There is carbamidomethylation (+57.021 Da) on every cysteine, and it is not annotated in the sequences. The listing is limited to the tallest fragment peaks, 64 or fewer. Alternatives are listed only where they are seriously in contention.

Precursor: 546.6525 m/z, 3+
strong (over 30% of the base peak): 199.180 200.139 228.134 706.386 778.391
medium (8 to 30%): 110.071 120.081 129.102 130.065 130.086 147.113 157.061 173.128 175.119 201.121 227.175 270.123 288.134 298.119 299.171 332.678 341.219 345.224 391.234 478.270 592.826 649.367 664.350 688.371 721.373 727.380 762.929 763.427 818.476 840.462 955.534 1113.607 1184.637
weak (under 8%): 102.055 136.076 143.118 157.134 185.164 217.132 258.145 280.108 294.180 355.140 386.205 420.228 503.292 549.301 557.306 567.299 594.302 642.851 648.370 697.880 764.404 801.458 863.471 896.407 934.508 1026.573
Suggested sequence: IINIASAHGLVASPFK - 99%
Theoretical neutral mass: 1636.9301 Da
Bonds covered: 14 of 15
Order not fixed by the main ion series: G9-L10
Peaks accounted for: y1 at 147.113, y2 at 294.180, y3 at 391.234, y4 at 478.270, y5 at 549.301, y6 at 648.370, y8 at 818.476, y9 at 955.534, y10 at 1026.573, y11 at 1113.607, y11++ at 557.306, y12 at 1184.637, y12++ at 592.826, y13++ at 649.367, y14++ at 706.386, y15++ at 762.929, b2 at 227.175, b3 at 341.219, y1-H2O at 129.102, y1-NH3 at 130.086, y8-NH3 at 801.458, y14-NH3++ at 697.880, a2 at 199.180, int IN-CO at 200.139, int IN at 228.134, int VAS at 258.145, int NIA at 299.171, int NIAS at 386.205, imm(H) at 110.071, imm(F) at 120.081, y15++ 13C at 763.427
Probable co-eluting peptide: EWGGPFCLK [z=2] - y3 at 420.228, y4 at 567.299, y5 at 664.350, y6 at 721.373, y7 at 778.391

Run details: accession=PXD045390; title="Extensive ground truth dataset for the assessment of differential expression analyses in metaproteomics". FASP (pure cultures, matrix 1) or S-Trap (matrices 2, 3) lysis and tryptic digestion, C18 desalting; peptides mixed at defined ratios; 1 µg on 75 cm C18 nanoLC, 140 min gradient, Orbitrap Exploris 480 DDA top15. Proteins were subjected to digestion with trypsin. Mass spectrometer: Orbitrap Exploris 480. Fragmentation method: HCD.